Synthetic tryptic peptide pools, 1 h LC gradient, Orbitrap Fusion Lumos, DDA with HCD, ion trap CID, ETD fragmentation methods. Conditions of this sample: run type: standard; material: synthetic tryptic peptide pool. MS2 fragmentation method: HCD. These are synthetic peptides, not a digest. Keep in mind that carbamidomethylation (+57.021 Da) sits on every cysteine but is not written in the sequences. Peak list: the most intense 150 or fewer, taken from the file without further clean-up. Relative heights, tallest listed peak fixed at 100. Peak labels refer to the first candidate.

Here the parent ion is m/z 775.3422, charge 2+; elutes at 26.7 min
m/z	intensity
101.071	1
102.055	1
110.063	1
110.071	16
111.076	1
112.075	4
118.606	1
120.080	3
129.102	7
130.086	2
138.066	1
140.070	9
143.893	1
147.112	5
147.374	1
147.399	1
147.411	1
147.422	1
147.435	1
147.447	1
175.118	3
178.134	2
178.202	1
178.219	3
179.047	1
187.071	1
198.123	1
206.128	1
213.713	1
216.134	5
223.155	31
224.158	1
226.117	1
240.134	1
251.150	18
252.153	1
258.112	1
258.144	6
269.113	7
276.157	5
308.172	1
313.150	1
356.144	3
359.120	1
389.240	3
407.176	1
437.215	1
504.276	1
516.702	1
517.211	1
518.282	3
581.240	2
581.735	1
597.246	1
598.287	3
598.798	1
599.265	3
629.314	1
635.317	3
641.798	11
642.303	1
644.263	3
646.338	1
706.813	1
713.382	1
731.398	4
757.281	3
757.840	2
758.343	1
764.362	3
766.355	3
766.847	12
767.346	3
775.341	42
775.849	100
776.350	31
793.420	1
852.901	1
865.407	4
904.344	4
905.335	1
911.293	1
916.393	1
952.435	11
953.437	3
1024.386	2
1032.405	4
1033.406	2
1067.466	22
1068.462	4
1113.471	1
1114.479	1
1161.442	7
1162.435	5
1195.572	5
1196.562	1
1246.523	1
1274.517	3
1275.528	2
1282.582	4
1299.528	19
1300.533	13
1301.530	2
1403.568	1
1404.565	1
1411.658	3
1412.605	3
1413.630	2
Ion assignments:
mz,ion
147.112,y1
276.157,y2
389.240,y3
518.282,y4
646.338,y5
793.420,y6
1113.471,y8
1299.528,y10
1412.605,y11
706.813,y11^2
251.150,b2
308.172,b3
437.215,b4
597.246,b5
757.281,b6
904.344,b7
1032.405,b8
516.702,b8^2
1161.442,b9
1274.517,b10
1403.568,b11
129.102,y1-H2O
130.086,y1-NH3
258.144,y2-H2O
629.314,y5-NH3
223.155,a2
1246.523,a10
775.341,prec^2
187.071,internal-GE
258.112,internal-QE
101.071,imm(Q)
102.055,imm(E)
110.071,imm(H)
120.080,imm(F)
111.076,imm(H) isotope
224.158,a2 isotope
252.153,b2 isotope
517.211,b8^2 isotope
905.335,b7 isotope
1033.406,b8 isotope
1114.479,y8 isotope
1162.435,b9 isotope
1275.528,b10 isotope
1300.533,y10 isotope
1301.530,y10 2nd isotope
1404.565,b11 isotope
1413.630,y11 isotope
Peptide: HIGECCFQEIEK, probability 99%
Elemental formula: C65H100N18O22S2; Explained intensity: 43%; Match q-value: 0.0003; Observed mass: 1548.670 Da; Stretches of unproven order: none